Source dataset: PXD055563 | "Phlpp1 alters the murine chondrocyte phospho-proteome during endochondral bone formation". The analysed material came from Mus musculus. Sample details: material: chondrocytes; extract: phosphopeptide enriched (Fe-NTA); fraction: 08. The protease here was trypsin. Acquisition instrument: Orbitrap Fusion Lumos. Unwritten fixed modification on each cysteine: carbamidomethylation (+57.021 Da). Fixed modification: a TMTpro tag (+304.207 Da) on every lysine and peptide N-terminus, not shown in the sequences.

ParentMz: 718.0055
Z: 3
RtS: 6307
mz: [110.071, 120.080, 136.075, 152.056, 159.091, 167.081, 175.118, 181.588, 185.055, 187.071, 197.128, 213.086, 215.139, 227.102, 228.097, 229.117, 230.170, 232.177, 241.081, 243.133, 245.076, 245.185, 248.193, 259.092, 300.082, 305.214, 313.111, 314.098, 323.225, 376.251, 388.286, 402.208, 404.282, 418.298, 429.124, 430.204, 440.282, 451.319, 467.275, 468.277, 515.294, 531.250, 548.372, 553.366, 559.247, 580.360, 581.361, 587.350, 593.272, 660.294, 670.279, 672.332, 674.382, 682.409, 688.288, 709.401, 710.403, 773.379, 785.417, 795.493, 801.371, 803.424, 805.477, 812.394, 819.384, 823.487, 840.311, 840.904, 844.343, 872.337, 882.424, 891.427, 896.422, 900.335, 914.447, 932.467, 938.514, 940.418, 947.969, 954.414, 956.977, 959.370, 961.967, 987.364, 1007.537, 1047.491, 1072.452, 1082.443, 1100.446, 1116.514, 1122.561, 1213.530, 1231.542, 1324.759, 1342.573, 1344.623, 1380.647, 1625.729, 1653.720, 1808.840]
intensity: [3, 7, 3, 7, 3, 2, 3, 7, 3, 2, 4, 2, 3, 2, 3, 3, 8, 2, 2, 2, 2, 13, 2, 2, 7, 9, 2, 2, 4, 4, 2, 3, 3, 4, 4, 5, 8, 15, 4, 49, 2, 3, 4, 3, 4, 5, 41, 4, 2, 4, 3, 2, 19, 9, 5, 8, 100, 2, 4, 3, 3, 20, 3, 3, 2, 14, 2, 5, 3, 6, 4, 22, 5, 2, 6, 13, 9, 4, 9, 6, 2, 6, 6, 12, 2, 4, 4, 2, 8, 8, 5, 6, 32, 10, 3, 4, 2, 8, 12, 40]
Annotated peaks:
| m/z | ion |
|---|---|
| 245.185 | y2 |
| 587.350 | y5 |
| 674.382 | y6 |
| 803.424 | y7 |
| 932.467 | y8 |
| 1047.491 | y9 |
| 468.277 | b1 |
| 581.361 | b2 |
| 710.403 | b3 |
| 823.487 | b4 |
| 938.514 | b5 |
| 954.414 | b13(2+) |
| 785.417 | y7-18 |
| 1116.514 | y10-98 |
| 1231.542 | y11-98 |
| 1344.623 | y12-98 |
| 805.477 | b4-18 |
| 1007.537 | b6-98 |
| 1122.561 | b7-98 |
| 1380.647 | b9-98 |
| 812.394 | b11-98(2+) |
| 840.904 | b12-98(2+) |
| 961.967 | b14-98(2+) |
| 440.282 | a1 |
| 553.366 | a2 |
| 682.409 | a3 |
| 795.493 | a4 |
| 187.071 | int. GE |
| 215.139 | int. LE-28 |
| 229.117 | int. ID |
| 241.081 | int. EE-18 |
| 243.133 | int. LE |
| 245.076 | int. DE |
| 259.092 | int. EE |
| 430.204 | int. ESRG |
| 136.075 | imm. Y |
| 305.214 | tag ion |
Peptide: YLEIDS[Phospho]DEESRGELL (99%)
PTMs: phosphorylation on S6
Chemical formula: C83[13C]7H144N19[15N]2O37P
Calculated mass: 2150.9945 Da
Error: +0.1 ppm
Explained intensity: 56%
Bond coverage: 11 of 14
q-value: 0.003
Taxon: Mus musculus
Order taken from the database: R11-E13